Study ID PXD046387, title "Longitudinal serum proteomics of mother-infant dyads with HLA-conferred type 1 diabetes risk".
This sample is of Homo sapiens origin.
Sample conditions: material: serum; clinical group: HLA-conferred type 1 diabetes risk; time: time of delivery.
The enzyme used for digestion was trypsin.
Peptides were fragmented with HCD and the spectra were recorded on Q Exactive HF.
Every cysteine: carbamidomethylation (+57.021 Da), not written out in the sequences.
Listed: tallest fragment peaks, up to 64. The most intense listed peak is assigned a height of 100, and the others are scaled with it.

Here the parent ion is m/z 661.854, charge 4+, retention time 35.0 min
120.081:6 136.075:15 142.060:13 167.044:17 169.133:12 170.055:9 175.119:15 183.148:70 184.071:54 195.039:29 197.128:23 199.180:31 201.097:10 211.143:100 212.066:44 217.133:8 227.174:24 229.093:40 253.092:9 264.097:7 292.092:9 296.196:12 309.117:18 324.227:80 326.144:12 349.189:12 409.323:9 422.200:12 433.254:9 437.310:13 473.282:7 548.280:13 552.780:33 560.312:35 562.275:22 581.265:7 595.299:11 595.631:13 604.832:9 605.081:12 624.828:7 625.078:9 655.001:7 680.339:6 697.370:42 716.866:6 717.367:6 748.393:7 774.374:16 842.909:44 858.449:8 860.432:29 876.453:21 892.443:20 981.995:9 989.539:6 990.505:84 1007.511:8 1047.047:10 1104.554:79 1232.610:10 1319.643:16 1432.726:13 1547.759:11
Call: NNPLIIPVVHDLSQPFYHSQAVR [0.99]
Calculated mass: 2643.3922 Da | Bonds covered: 16 of 22 | Protein: Pappalysin-1 (PAPPA, Q13219) | Organism: Homo sapiens | Neutral mass: 2643.387 Da
Peak labels: 211.143 internal-PL, 990.505 y17++, 324.227 internal-PLI, 1104.554 y9, 183.148 internal-PL-CO, 212.066 b2-NH3, 842.909 y14++, 697.370 y6, 229.093 b2, 560.312 y5, 552.780 y9++, 199.180 internal-LI-CO, 860.432 y7, 227.174 internal-LI, 197.128 internal-PV, 562.275 y14+++, 892.443 y15++, 309.117 b3-NH3, 1319.643 y11, 774.374 y13++, 175.119 y1, 136.075 immonium Y, 595.631 y15+++ 13C, 548.280 internal-PVVHD, 437.310 internal-PLII, 1432.726 y12, 169.133 internal-PV-CO, 296.196 internal-PVV, 326.144 b3, 422.200 b4-NH3, 605.081 y21++++ 13C, 349.189 y6++, 1547.759 y13, 595.299 y15+++, 201.097 a2, 1232.610 y10, 1047.047 y18++, 253.092 internal-HD, 981.995 y17-NH3++, 604.832 y21++++, 433.254 internal-PVVH, 473.282 y4, 680.339 y6-NH3, 120.081 immonium F, 717.367 y12++ 13C, 716.866 y12++